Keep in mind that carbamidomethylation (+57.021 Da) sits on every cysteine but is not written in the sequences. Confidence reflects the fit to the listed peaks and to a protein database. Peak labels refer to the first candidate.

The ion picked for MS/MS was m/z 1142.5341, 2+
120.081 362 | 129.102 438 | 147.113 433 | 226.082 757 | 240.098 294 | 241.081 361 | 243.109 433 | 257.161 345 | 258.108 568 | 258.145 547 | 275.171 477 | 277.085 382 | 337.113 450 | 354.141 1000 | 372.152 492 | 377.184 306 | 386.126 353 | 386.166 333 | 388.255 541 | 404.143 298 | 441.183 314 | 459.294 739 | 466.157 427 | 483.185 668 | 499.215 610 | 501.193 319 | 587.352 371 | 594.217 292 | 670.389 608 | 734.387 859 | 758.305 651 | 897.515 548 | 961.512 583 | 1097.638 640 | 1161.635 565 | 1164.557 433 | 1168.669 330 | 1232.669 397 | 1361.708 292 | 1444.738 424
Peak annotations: 147.113 y1+ | 275.171 y2+ | 388.255 y3+ | 459.294 y4+ | 587.352 y5+ | 734.387 y6+ | 961.512 y8+ | 1161.635 y10+ | 1232.669 y11+ | 1361.708 y12+ | 372.152 b3+ | 501.193 b4+ | 129.102 y1-H2O+ | 257.161 y2-H2O+ | 258.145 y2-NH3+ | 670.389 y6-CH4SO+ | 897.515 y8-CH4SO+ | 1097.638 y10-CH4SO+ | 1168.669 y11-CH4SO+ | 1444.738 y13-CH4SO+ | 226.082 b2-H2O+ | 354.141 b3-H2O+ | 483.185 b4-H2O+ | 758.305 b6-H2O+ | 240.098 QE-H2O internal | 243.109 NQ internal | 258.108 QE internal | 277.085 M(+15.99)E internal | 386.166 QEQ internal | 120.081 immonium F
Sequence: ENQEQFM(+15.99)EASLNIM(+15.99)QALQK - confident, 98%
Modified residues: oxidation on M7 and oxidation on M14; Chemical formula: C95H154N26O35S2; Calculated monoisotopic mass: 2283.0511 Da; Matched intensity: 80%; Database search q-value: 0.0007; Stretches of unproven order: E1-Q3, Q5-M7, S10-L11, N12-I13

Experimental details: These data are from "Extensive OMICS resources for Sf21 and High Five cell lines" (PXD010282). The study's record names Spodoptera frugiperda and Trichoplusia ni. Conditions of this sample: strain: Sf21; material: cells; extract: tryptic peptides, high pH reversed-phase prefractionated; method: MaxQuant Andromeda peak list, HCD FTMS. Proteins were subjected to digestion with trypsin. Fragment m/z values are singly charged equivalents where a charge could be assigned, and as recorded otherwise.